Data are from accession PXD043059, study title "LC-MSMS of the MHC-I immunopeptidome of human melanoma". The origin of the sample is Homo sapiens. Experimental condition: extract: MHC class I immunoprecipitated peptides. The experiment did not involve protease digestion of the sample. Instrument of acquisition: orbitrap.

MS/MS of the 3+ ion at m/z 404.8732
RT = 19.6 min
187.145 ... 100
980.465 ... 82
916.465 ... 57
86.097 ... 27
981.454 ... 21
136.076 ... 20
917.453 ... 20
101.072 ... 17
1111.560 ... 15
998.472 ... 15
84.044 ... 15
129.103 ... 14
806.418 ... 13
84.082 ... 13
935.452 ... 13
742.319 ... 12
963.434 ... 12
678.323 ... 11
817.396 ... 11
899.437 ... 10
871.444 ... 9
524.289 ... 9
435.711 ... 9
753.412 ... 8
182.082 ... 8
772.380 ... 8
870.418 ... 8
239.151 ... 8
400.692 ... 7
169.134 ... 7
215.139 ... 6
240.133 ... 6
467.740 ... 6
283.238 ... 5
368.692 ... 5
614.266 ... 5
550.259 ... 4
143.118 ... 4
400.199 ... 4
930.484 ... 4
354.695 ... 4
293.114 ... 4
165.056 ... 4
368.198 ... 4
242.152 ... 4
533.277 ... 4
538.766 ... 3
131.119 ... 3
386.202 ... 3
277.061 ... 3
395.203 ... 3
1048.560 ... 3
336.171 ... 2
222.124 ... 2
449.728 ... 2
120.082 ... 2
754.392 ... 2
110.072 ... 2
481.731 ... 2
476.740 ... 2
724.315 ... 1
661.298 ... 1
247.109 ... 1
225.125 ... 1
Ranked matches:
1. TIQKQRM[Oxidation]EY [confident, 99%]
Chemical formula: C51H85N15O17S
Monoisotopic mass: 1211.5969 Da
Mass error: +0.8 ppm
Intensity explained: 60%
Backbone bonds with an ion: 6 of 8
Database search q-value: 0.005
Source protein: Epidermal growth factor receptor kinase substrate 8 (EPS8, Q12929)
Position in protein: 605-613
Taxon: Homo sapiens
Precursor neutral mass: 1211.598 Da
Order not fixed by the main ion series: R6-E8
Fragment annotation: 84.044 imm E-H2O, 84.082 imm K-NH3, 86.097 imm L/I, 101.072 imm Q, 136.076 imm Y, 182.082 y1, 187.145 a2, 215.139 b2, 242.152 internal IQ, 293.114 y2-H2O, 435.711 y6²⁺, 550.259 y4-CH4SO, 614.266 y4, 678.323 y5-CH4SO, 724.315 y5-H2O, 742.319 y5, 806.418 y6-CH4SO, 870.418 y6, 980.465 y7-H2O, 981.454 y7-NH3, 998.472 y7, 1111.560 y8